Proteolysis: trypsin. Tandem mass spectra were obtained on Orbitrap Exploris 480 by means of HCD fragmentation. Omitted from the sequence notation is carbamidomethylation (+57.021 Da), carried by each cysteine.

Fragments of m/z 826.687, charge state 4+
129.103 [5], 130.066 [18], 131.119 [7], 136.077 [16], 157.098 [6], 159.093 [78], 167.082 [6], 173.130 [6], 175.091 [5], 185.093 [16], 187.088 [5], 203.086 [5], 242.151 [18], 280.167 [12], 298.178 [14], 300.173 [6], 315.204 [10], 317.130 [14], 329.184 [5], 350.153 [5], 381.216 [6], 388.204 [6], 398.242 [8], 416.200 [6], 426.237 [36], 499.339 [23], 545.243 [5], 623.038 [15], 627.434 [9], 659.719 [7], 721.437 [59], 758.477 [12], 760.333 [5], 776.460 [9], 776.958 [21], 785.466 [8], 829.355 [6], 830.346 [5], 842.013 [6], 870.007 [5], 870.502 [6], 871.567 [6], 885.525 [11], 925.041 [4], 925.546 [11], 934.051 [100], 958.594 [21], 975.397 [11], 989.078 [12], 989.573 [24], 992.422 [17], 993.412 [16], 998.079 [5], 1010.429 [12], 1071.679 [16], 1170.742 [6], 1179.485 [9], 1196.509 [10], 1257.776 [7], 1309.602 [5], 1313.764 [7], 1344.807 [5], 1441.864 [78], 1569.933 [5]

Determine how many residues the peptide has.
29 amino acid residues.

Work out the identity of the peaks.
{"499.339": "y4", "627.434": "y5 +K", "758.477": "y6 +M", "871.567": "y7 +I", "958.594": "y8 +S", "1071.679": "y9 +I", "1170.742": "y10 +V", "1257.776": "y11 +S", "1344.807": "y12 +S", "1441.864": "y13 +P", "721.437": "y13^2+", "1569.933": "y14 +Q", "785.466": "y14^2+", "842.013": "y15^2+ +L", "885.525": "y16^2+ +S", "934.051": "y17^2+ +P", "623.038": "y17^3+", "998.079": "y18^2+ +Q", "203.086": "b2 +MA", "317.130": "b3 +N", "416.200": "b4 +V", "545.243": "b5 +E", "760.333": "b7 +NT", "1010.429": "b9 +SY", "1196.509": "b10 +W", "1309.602": "b11 +L", "129.103": "y1-18", "776.460": "y14-18^2+", "776.958": "y14-17^2+", "925.041": "y17-18^2+", "925.546": "y17-17^2+", "989.078": "y18-18^2+", "989.573": "y18-17^2+", "829.355": "b8-18", "830.346": "b8-17", "992.422": "b9-18", "993.412": "b9-17", "1179.485": "b10-17", "175.091": "a2", "388.204": "a4", "157.098": "internal PS-28", "167.082": "internal PS-18", "185.093": "internal PS", "242.151": "internal LQ", "280.167": "internal PSL-18", "298.178": "internal PSL", "300.173": "internal WL", "329.184": "internal SLQ", "350.153": "internal YW", "426.237": "internal LQPS", "136.077": "Y immonium", "159.093": "W immonium"}

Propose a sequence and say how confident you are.
#1 MANVENTSYWLQPSLQPSSVISIMKPVRK | firm

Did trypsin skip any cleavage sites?
Missed sites: 1, after R28.

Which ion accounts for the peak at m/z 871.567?
At m/z 871.567 the ion is y7, which denotes the last 7 residues (IMKPVRK), charge 1+.

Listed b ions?
b2, b3, b4, b5, b7, b9, b10 and b11.